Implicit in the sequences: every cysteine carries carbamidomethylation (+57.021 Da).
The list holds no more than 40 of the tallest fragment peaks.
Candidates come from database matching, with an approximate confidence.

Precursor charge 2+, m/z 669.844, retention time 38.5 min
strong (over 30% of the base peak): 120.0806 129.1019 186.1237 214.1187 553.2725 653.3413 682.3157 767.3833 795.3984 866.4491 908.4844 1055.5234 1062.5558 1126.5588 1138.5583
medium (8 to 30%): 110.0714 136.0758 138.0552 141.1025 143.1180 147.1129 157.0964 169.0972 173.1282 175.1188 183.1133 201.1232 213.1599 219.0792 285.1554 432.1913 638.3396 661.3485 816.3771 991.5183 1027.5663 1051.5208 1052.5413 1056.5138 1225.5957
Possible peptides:
  LSSGQVNPFFSR [99%]
Elemental formula: C60H91N17O18
Monoisotopic mass: 1337.6728 Da
Intensity explained: 28%
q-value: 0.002
Measured neutral mass: 1337.673 Da
Order taken from the database: S3-Q5, P8-S11
What each peak is:
120.0806 → Imm-F
173.1282 → a2
175.1188 → y1
183.1133 → b2-H2O
201.1232 → b2
285.1554 → GQV internal
653.3413 → y5
767.3833 → y6
866.4491 → y7
1138.5583 → y10
1225.5957 → y11

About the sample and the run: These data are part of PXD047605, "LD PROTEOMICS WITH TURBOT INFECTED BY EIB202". Organism: Scophthalmus maximus. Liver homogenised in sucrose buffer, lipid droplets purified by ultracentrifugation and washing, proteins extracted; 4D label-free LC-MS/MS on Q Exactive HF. Sample details: material: liver lipid droplets; time: 48 hours post-injection; treatment: PBS injection (control). Digestion: trypsin. Acquired on Q Exactive HF with HCD.